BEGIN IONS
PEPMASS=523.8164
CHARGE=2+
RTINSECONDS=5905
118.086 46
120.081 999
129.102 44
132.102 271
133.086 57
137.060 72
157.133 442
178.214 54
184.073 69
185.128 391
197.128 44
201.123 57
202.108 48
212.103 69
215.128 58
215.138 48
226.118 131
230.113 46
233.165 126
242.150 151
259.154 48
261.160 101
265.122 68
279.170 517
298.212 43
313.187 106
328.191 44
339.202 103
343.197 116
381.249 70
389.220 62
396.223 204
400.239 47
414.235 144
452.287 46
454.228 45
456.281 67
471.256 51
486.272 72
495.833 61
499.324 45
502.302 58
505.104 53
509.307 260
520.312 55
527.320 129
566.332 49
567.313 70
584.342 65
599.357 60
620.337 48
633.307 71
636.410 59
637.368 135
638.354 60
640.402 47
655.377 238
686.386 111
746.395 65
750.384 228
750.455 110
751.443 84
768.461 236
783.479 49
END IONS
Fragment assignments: y1 = 132.102, y2 = 279.170, y4 = 520.312, b2 = 185.128, b3 = 313.187, b4 = 414.235, b5 = 527.320, b6 = 655.377, b7 = 768.461, y2-18 = 261.160, y4-18 = 502.302, b4-18 = 396.223, b5-18 = 509.307, b6-18 = 637.368, b6-17 = 638.354, b7-18 = 750.455, a2 = 157.133, a5 = 499.324, int(TI-18) = 197.128, int(QT-18) = 212.103, int(TI) = 215.138, int(QT) = 230.113, int(LQ) = 242.150, int(LQT) = 343.197, int(QLF) = 389.220, int(LQTI) = 456.281, int(QTIQ) = 471.256, F immonium = 120.081
Peptide: ALQTIQLFL
Match probability: 0.99
PTMs: none | Molecular formula: C50H83N11O13 | Mass error: +1.0 ppm | Bond coverage: 7 of 8 | From protein: Dystonin (DST, Q03001) | Position in protein: 1491-1499 | Organism: Homo sapiens | Residues the ladder does not order: A1-L2

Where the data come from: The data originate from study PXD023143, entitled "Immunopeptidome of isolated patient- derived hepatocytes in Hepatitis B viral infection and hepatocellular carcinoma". Sample: Homo sapiens. Measurement was carried out with no protease digestion. MS instrument: Orbitrap Fusion Lumos | fragmentation: HCD.